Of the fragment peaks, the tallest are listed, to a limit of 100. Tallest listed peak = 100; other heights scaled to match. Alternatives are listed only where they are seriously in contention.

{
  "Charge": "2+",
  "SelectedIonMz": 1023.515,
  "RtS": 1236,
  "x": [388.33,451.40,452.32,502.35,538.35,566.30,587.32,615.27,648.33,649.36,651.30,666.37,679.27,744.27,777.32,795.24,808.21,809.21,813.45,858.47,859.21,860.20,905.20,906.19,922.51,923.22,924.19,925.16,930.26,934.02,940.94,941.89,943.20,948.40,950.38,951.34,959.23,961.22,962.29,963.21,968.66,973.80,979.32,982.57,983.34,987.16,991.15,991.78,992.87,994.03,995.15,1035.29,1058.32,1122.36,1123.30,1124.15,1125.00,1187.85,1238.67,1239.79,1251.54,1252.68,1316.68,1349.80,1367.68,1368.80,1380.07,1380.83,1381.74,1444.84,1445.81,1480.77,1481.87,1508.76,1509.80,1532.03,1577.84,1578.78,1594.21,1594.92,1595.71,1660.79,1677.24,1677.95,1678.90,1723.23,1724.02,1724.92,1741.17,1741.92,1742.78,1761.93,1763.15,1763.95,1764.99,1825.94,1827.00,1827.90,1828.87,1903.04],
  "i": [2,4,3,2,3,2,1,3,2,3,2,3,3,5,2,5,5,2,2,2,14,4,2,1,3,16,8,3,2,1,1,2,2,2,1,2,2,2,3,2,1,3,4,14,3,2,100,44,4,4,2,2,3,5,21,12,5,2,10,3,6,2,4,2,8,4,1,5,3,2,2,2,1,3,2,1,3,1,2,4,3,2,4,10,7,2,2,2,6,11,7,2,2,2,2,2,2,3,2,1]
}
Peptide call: (itraq8)-M(ox)NIEDAQEEQSK(itraq8)
Reliability: 99%
Alternatives: none close
Modified residues: an iTRAQ 8-plex tag on the N-terminus, oxidation on M1 and an iTRAQ 8-plex tag on K12
Elemental formula: C70[13C]14H140N22[15N]2O32S
Calculated monoisotopic mass: 2045.0197 Da
Bonds covered: 6 of 11
Order not fixed by the main ion series: M1-I3, A6-Q7, Q10-K12
Peak labels: 666.37: y3, 679.27: b3, 795.24: y4, 808.21: b4, 809.21: b4 iso1, 905.20: b5-H2O, 923.22: b5, 1122.36: b7, 1123.30: y7, 1124.15: y7 iso1, 1238.67: y8, 1239.79: y8 iso1, 1251.54: b8, 1252.68: b8 iso1

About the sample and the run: Species: Rattus rattus. Sample details: material: INS-1E insulinoma cells; strain: INS-1E. Digested with trypsin. MS/MS on LTQ Orbitrap Velos, fragmentation by CID. Fragments were measured at unit resolution, so match them within 0.5 m/z.